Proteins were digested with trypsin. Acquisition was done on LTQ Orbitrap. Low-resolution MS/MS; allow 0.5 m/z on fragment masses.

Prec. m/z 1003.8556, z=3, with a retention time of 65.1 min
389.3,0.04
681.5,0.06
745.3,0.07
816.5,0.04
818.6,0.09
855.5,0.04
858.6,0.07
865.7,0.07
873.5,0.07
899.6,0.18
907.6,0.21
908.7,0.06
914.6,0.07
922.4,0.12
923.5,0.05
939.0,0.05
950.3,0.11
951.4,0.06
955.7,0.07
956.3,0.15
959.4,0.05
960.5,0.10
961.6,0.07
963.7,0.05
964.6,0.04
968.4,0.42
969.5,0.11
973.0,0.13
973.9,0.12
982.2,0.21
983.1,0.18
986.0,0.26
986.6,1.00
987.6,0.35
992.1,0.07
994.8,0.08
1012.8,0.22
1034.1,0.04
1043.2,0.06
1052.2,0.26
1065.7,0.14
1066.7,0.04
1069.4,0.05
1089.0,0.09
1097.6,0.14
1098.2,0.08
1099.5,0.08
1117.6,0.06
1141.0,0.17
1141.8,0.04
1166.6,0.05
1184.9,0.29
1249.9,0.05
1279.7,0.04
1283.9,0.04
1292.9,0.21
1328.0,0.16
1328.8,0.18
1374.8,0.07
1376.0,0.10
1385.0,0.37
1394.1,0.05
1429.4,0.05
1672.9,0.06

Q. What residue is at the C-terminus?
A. The residue is lysine (K).

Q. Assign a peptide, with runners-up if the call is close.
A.
#1 IQIASESSGIPER[Label:13C(6)]PC[Carbamidomethyl]VLTGTPESIEQAK[Label:13C(6)] 99%

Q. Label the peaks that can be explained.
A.
  681.5 y6+
  907.6 y8+
  1065.7 y10+
  1166.6 y11+
  1279.7 y12+
  818.6 y15++
  899.6 y16++
  1012.8 y18++
  1069.4 y19++
  1097.6 y20++
  1141.0 y21++
  1184.9 y22++
  1292.9 y24++
  1328.0 y25++
  1385.0 y26++
  873.5 b9+
  986.6 b10+
  1374.8 b13+
  922.4 b17++
  973.0 b18++
  1052.2 b20++
  1394.1 b26++
  1429.4 b27++
  1089.0 y20-H2O++
  1283.9 y24-H2O++
  1376.0 y26-H2O++
  855.5 b9-H2O+
  968.4 b10-H2O+
  1043.2 b20-H2O++
  908.7 y8+ 13C
  969.5 b10-H2O+ 13C
  987.6 b10+ 13C

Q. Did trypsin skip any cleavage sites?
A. No.